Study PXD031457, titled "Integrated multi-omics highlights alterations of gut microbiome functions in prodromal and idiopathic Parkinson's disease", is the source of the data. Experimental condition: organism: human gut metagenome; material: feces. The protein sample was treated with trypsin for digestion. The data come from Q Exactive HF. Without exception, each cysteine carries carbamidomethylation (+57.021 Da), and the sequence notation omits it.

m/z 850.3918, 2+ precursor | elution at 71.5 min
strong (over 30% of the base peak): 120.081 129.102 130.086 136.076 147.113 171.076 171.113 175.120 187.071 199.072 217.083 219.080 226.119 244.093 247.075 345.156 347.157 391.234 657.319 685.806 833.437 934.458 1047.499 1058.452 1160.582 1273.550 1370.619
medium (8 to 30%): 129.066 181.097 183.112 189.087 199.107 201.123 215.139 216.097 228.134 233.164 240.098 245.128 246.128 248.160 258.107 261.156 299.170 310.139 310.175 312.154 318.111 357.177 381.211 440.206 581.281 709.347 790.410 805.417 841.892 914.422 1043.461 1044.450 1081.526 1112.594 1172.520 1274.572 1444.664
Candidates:
1. DTIPTEEEQFEAYK 0.99
Modified residues: none
Precursor mass error: +3.9 ppm
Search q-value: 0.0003
Neutral mass: 1698.769 Da
Assigned peaks: 147.113 y1, 310.175 y2, 381.211 y3, 914.422 y7, 1172.520 y9, 1273.550 y10, 1370.619 y11, 685.806 y11^2, 217.083 b2, 657.319 b6, 1043.461 b9, 129.102 y1-H2O, 130.086 y1-NH3, 199.072 b2-H2O, 312.154 b3-H2O, 189.087 a2, 841.892 precursor-NH3^2, 120.081 imm(F), 136.076 imm(Y)